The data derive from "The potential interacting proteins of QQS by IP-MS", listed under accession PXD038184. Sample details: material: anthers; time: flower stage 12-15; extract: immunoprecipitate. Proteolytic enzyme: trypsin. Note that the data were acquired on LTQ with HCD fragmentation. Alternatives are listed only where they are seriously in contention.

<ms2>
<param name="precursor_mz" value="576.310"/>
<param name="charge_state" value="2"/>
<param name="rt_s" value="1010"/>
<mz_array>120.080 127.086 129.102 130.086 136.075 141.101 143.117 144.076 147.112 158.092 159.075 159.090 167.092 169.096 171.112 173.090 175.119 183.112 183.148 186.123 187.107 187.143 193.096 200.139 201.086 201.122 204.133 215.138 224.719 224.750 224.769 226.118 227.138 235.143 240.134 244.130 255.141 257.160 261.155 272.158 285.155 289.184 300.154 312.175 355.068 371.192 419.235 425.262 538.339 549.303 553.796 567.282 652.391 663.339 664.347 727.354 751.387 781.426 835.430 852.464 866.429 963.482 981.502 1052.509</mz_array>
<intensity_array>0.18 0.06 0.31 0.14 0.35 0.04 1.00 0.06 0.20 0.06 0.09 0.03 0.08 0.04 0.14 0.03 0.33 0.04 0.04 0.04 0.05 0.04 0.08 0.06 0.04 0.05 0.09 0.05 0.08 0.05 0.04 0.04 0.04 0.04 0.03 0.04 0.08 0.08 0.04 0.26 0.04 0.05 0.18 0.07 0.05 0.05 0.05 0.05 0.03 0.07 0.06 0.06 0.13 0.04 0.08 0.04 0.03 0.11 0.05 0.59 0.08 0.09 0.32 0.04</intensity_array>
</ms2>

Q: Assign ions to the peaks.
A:
- a1, 143.117
- y7, 852.464
- y1, 175.119
- y8, 981.502
- a2, 272.158
- b2, 300.154
- b1, 171.112
- y5, 652.391
- y6, 781.426
- y8-H2O, 963.482
- y2, 312.175
- y1-NH3, 158.092
- y3, 425.262
- y7-NH3, 835.430
- b3, 371.192
- b6, 727.354
- int. EA, 201.086
- int. EA-CO, 173.090
- y4, 538.339

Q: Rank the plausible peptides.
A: [Carbamidomethyl]-IEAENLLHR
Conf.: 0.85

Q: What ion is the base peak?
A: You are looking at a1 at m/z 143.117, which corresponds to the first residue (I), charge 1+, minus CO.